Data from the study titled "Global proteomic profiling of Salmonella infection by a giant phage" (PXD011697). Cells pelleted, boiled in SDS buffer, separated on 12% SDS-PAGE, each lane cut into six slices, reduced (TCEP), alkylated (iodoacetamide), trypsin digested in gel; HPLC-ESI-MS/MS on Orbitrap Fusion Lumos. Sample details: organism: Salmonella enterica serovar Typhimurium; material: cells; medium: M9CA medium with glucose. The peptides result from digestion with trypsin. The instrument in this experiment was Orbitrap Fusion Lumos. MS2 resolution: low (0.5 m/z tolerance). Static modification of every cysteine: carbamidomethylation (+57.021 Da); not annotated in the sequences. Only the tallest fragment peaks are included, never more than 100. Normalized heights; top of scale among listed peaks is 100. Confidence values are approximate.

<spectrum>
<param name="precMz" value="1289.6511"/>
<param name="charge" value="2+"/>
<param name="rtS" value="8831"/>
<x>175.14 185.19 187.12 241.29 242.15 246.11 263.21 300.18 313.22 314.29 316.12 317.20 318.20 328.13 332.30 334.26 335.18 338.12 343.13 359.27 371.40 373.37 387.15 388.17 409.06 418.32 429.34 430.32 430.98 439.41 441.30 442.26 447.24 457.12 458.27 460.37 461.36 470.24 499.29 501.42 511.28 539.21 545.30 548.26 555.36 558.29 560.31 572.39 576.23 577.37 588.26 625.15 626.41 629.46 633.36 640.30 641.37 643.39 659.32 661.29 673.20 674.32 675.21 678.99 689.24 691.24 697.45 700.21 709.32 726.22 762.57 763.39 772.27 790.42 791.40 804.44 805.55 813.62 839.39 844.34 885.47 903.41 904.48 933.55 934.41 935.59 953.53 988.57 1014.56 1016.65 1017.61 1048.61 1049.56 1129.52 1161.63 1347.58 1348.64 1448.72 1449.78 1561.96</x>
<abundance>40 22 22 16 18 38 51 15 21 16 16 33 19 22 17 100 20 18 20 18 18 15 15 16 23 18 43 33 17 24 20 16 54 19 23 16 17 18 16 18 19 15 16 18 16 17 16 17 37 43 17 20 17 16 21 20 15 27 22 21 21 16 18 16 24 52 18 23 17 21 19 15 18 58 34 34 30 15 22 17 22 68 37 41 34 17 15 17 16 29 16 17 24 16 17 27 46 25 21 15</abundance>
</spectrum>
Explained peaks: no ion series assigned
Interpretation: unassigned